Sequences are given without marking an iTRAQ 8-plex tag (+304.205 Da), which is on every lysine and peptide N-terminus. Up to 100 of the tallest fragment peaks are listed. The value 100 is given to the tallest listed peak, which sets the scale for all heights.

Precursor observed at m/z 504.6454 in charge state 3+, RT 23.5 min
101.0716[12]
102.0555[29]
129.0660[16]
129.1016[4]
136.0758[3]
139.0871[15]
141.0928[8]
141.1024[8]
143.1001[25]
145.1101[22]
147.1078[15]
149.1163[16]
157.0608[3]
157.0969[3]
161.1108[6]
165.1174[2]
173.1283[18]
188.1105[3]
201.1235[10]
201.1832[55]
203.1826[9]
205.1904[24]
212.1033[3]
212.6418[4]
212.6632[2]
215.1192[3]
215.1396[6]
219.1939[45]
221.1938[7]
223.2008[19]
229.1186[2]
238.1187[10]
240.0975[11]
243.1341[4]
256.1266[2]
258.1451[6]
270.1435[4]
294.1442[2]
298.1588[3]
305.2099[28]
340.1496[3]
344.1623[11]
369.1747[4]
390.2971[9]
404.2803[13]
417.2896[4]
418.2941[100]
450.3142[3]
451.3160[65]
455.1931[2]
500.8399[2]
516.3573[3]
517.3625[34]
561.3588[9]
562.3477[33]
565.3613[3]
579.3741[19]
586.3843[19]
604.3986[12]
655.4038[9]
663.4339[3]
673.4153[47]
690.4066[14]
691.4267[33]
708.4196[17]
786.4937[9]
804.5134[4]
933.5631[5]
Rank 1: IVSSLEQK
Certainty: 0.70
Could also be: VISSIEQK 0.25
Another sequence also explains some of the peaks.
Neutral mass: 1510.914 Da
Matched peaks, taking the likeliest candidate:
- b1, 418.2941
- y1, 451.3160
- b4-H2O, 673.4153
- b2, 517.3625
- b4, 691.4267
- y2-NH3, 562.3477
- immonium E, 102.0555
- cleaved tag, 305.2099
- y2, 579.3741
- b3-H2O, 586.3843
- internal SL-CO, 173.1283
- y3, 708.4196
- y3-H2O, 690.4066
- immonium Q, 101.0716
- b3, 604.3986
- internal SL, 201.1235
- a1, 390.2971
- b5-H2O, 786.4937
- internal LE-CO, 215.1396
- b6, 933.5631
- internal LE, 243.1341
- b5, 804.5134
- a4, 663.4339

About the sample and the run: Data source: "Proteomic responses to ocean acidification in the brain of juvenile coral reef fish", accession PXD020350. Taxonomy: Acanthochromis polyacanthus. Conditions of this sample: material: whole brain; time: juvenile, 5 weeks old; extract: protein, tryptic peptides, SCX fractionated; mixed channels: control and elevated CO2 (short-term, long-term, inter-generational) for sensitive and tolerant parental phenotypes. Proteins were digested with trypsin. The spectra were recorded on Q Exactive HF.